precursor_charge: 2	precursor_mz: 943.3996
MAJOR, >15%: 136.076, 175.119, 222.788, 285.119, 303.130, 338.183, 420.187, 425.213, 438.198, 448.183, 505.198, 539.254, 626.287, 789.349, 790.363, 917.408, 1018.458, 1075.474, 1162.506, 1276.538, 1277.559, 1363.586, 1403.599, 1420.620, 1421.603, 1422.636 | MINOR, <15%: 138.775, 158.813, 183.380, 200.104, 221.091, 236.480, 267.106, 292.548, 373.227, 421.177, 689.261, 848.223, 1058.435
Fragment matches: y1 +R = 175.119, y2 +Y = 338.183, y3 +S = 425.213, y4 +N = 539.254, y5 +S = 626.287, y6 +Y = 789.349, y7 +Q = 917.408, y8 +T = 1018.458, y9 +G = 1075.474, y10 +S = 1162.506, y11 +N = 1276.538, y12 +S = 1363.586, y13 +G = 1420.620, b4 = 303.130, y9-NH3 = 1058.435, y13-NH3 = 1403.599, b4-H2O = 285.119, b5-H2O = 448.183, b6-H2O = 505.198, internal-GY = 221.091, immonium Y = 136.076
Proposed peptide: SGTGYGSNSGTQYSNSYR (very strong)
Monoisotopic mass: 1884.7874 Da; Precursor error: -1.5 ppm; Observed mass: 1884.785 Da; Order not fixed by the main ion series: S1-G4

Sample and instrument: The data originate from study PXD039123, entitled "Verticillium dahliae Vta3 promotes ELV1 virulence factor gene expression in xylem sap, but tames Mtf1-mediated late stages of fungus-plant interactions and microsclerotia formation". Taxonomy: Verticillium dahliae JR2. Recorded for this sample: strain: JR2; material: mycelium; medium: potato dextrose medium; time: 5 days growth; extract: GFP-Trap pull-down eluate. The proteins underwent trypsin digestion. Data were collected on Q Exactive HF. Where isotope peaks gave a fragment's charge, it was converted to its singly charged m/z.